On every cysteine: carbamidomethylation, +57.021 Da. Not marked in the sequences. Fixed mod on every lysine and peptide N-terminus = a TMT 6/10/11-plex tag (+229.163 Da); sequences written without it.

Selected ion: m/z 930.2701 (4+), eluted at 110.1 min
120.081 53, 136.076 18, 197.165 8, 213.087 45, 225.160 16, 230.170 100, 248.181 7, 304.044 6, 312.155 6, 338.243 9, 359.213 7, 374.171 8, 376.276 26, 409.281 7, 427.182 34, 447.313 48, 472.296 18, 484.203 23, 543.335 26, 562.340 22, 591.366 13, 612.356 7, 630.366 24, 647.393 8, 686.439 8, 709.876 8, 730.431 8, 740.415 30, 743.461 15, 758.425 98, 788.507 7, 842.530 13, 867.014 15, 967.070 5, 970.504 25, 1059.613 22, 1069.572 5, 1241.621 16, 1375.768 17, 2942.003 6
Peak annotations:
376.276  y1+ +K
447.313  y2+ +A
562.340  y3+ +N(+0.98)
788.507  y5+ +II
1375.768  y10+
867.014  y11++ +K
967.070  y13++ +SL
1059.613  y16++ +GGA
359.213  b1+ +E
472.296  b2+ +L
543.335  b3+ +A
630.366  b4+ +S
758.425  b5+ +Q
970.504  b7+ +PD
1069.572  b8+ +V
1241.621  b10+ +DG
612.356  b4-H2O+
740.415  b5-H2O+
730.431  a5+
213.087  PD internal
312.155  PDV internal
374.171  PEF internal
427.182  PDVD internal
484.203  PDVDG internal
120.081  imm(F)
230.170  whole tag
Putative IDs:
1. ELASQPDVDGFLVGGASLKPEFVDIIN(+0.98)AK - 99%
Mods: deamidation on N27
Calculated monoisotopic mass: 3717.0485 Da
Precursor error: +0.7 ppm
Explained intensity: 83%
Stretches of unproven order: P6-D7, D9-G10, F11-V13, G14-A16, S17-L18, P20-D24

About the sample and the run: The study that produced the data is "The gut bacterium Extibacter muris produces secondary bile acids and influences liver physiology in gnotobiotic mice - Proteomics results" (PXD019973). Source organism: Mus musculus. Mice were colonized from birth with the minimal microbiota Oligo-MM with or without Extibacter muris and fed a low-fat or high-fat diet for eight weeks. Liver proteomes were measured by TMT-labelled untargeted proteomics to assess the effect of E. muris colonization. Sample details: material: liver. Protease: trypsin. The spectra were recorded on Q Exactive HF.